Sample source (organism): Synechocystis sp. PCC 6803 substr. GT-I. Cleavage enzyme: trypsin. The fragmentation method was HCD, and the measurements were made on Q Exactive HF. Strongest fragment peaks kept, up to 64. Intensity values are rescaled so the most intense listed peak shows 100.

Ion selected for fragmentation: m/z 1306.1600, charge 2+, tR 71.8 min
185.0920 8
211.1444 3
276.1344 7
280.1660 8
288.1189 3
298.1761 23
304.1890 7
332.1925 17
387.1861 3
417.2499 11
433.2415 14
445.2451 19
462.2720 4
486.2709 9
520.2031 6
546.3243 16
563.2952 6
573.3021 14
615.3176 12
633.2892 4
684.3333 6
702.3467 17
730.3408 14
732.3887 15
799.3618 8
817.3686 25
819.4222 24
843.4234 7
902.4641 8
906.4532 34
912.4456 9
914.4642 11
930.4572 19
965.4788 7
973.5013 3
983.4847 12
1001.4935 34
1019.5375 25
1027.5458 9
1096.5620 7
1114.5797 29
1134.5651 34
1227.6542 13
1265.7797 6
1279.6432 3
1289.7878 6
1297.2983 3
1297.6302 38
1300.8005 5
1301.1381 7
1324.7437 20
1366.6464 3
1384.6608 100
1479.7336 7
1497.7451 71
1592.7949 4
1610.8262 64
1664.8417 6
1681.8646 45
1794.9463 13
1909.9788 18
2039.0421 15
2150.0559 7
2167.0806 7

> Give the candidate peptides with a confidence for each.
SPLFQEDLALLSYDLSSGELTGQK
How sure: secure
Next best: none

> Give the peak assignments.
- 332.19: y3+
- 433.24: y4+
- 546.32: y5+
- 732.39: y7+
- 819.42: y8+
- 906.45: y9+
- 1019.54: y10+
- 1134.57: y11+
- 1297.63: y12+
- 1384.66: y13+
- 1497.75: y14+
- 1610.83: y15+
- 1681.86: y16+
- 1794.95: y17+
- 1909.98: y18+
- 2167.08: y20+
- 185.09: b2+
- 298.18: b3+
- 445.25: b4+
- 573.30: b5+
- 702.35: b6+
- 817.37: b7+
- 930.46: b8+
- 1001.49: b9+
- 1114.58: b10+
- 1227.65: b11+
- 1592.79: b14+
- 1366.65: y13-H2O+
- 1479.73: y14-H2O+
- 1664.84: y16-NH3+
- 2150.06: y20-NH3+
- 280.17: b3-H2O+
- 684.33: b6-H2O+
- 799.36: b7-H2O+
- 912.45: b8-H2O+
- 983.48: b9-H2O+
- 1096.56: b10-H2O+
- 417.25: a4+
- 902.46: a8+
- 973.50: a9+
- 211.14: internal PL
- 276.13: internal FQ
- 387.19: internal SGEL
- 486.27: internal PLFQ
- 520.20: internal FQED
- 615.32: internal PLFQE
- 730.34: internal PLFQED

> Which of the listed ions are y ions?
y3, y4, y5, y7, y8, y9, y10, y11, y12, y13, y14, y15, y16, y17, y18 and y20.

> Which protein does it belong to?
Glutamine-dependent NAD(+) synthetase (nadE, P74292), residues 246 to 269.

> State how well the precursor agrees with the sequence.
m/z (calc) = 1306.1605; error = -0.4 ppm.

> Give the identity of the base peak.
You are looking at y13+ at m/z 1384.6608, which corresponds to the last 13 residues (SYDLSSGELTGQK), charge 1+.